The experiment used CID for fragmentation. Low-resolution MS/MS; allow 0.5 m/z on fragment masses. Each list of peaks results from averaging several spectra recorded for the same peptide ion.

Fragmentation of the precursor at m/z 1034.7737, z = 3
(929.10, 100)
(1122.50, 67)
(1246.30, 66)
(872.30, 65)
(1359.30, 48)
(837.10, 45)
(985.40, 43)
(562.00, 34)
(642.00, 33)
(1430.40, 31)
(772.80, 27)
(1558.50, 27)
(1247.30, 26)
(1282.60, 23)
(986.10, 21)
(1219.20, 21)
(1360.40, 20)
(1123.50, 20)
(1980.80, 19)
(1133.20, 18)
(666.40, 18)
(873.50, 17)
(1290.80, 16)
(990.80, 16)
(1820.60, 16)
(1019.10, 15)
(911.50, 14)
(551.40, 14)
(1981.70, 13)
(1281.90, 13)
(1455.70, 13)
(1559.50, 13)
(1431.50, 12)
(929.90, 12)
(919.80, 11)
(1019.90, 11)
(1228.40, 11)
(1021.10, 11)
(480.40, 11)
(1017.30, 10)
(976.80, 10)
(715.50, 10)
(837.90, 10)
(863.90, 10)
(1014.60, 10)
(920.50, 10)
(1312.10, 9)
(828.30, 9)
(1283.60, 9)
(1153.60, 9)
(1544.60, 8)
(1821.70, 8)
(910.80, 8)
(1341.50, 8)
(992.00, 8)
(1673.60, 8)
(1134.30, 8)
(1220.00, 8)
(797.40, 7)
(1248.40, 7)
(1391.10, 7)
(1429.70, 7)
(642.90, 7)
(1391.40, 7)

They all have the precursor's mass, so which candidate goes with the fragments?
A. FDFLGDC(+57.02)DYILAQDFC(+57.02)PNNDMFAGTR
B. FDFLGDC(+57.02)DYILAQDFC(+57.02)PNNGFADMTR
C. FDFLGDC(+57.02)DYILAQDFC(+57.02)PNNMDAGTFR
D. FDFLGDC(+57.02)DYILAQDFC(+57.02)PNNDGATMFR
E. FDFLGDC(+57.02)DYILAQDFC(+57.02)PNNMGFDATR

C
How many b and y ions does each candidate match? 24 for A, 23 for B, 26 for C, 23 for D and 24 for E.

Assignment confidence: very high
Identified fragments: 666.40 is y6 | 797.40 is y7 | 1122.50 is y10 | 1282.60 is y11 | 642.00 is y11(2+) | 1429.70 is y12 | 1544.60 is y13 | 772.80 is y13(2+) | 872.30 is y15(2+) | 929.10 is y16(2+) | 985.40 is y17(2+) | 1290.80 is y22(2+) | 1133.20 is b9 | 1246.30 is b10 | 1359.30 is b11 | 1430.40 is b12 | 1558.50 is b13 | 1673.60 is b14 | 1820.60 is b15 | 910.80 is b15(2+) | 1980.80 is b16 | 990.80 is b16(2+) | 1153.60 is b19(2+) | 1219.20 is b20(2+) | 1312.10 is b22(2+) | 1391.10 is b24(2+) | 919.80 is y16-H2O(2+) | 1228.40 is b10-H2O | 1341.50 is b11-H2O | 1455.70 is b25-H2O(2+) | 562.00 is b5-H2O or y10(2+) | 837.10 is b14(2+) or y14(2+) | 1123.50 is y10 iso1 | 1134.30 is b9 iso1 | 1247.30 is b10 iso1 | 1283.60 is y11 iso1 | 1360.40 is b11 iso1 | 1431.50 is b12 iso1 | 1559.50 is b13 iso1 | 1821.70 is b15 iso1 | 1981.70 is b16 iso1